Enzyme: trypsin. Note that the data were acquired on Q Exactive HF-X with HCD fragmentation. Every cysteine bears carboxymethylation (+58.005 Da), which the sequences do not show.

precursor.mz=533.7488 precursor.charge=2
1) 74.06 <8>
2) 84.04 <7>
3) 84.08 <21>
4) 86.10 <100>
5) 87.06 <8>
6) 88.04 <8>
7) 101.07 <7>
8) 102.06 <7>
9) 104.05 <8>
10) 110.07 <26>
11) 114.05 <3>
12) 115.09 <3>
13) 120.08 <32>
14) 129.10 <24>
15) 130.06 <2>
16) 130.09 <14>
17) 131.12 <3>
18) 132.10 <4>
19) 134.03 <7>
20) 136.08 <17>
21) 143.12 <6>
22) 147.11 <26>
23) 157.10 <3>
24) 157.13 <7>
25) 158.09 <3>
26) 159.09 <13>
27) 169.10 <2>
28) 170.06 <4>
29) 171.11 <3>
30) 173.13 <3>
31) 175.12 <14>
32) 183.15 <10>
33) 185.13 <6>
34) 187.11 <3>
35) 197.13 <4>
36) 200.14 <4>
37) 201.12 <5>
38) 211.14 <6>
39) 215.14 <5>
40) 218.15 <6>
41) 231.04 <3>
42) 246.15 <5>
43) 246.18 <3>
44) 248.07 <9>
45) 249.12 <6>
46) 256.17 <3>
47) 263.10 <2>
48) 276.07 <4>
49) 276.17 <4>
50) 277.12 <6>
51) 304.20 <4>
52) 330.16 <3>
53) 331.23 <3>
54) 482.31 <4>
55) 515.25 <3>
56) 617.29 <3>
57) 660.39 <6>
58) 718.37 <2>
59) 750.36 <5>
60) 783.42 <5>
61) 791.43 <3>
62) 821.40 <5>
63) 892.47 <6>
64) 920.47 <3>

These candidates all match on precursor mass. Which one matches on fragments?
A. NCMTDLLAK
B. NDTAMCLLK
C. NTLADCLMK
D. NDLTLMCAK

A, that is, NCMTDLLAK.

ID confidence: firm, 99%
Labelled peaks:
imm T	74.06
imm K-NH3	84.08
imm L/I	86.10
a1	87.06
imm D	88.04
imm M	104.05
y1-H2O	129.10
y1-NH3	130.09
y1	147.11
y2-H2O	200.14
y2-NH3	201.12
y2	218.15
a2	248.07
b2	276.07
y3	331.23
y6	660.39
y7	791.43